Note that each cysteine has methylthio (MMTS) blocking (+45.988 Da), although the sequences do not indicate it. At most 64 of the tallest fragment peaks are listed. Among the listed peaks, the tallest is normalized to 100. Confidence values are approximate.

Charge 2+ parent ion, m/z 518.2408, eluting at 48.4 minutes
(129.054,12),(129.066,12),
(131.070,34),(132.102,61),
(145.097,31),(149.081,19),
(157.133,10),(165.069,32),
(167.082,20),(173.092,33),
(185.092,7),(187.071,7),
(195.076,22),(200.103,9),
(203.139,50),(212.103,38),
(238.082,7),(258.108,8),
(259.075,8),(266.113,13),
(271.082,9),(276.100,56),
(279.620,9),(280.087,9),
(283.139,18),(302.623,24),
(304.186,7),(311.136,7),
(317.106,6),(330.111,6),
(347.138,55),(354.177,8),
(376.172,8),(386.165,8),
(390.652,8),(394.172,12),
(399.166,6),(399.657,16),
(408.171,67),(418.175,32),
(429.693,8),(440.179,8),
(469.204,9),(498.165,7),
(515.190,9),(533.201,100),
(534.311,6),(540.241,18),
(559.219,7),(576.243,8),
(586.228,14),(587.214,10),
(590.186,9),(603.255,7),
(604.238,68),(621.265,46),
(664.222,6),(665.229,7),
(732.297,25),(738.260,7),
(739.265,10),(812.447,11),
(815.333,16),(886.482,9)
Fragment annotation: {"132.102": "y1 +L", "203.139": "y2 +A", "304.186": "y3 +T", "276.100": "b2 +M(ox)Q", "347.138": "b3 +A", "418.175": "b4 +A", "533.201": "b5 +D", "604.238": "b6 +A", "732.297": "b7 +Q", "212.103": "b2-CH4SO", "259.075": "b2-NH3", "283.139": "b3-CH4SO", "330.111": "b3-NH3", "354.177": "b4-CH4SO", "469.204": "b5-CH4SO", "515.190": "b5-H2O", "540.241": "b6-CH4SO", "586.228": "b6-H2O", "587.214": "b6-NH3", "815.333": "b8-H2O", "576.243": "a6", "145.097": "internal TA-CO", "173.092": "internal TA", "187.071": "internal AD", "200.103": "internal QA", "258.108": "internal AAD", "386.165": "internal QAAD"}
Plausible peptides: {"M(ox)QAADAQTAL": "99%"}
PTMs: oxidation on M1
Formula: C41H70N12O17S
Monoisotopic mass: 1034.4703 Da
Share of listed intensity explained: 58%
Bonds covered: 8 of 9
Source protein: Uncharacterized protein (AXG93_399s1250, A0A176WL04)
Residues: 2046-2055
Protein's organism: Marchantia polymorpha
Neutral mass: 1034.467 Da

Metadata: Sample origin: Marchantia polymorpha. The protein sample was treated with trypsin for digestion. Spectra from Orbitrap Exploris 480, fragmentation method HCD.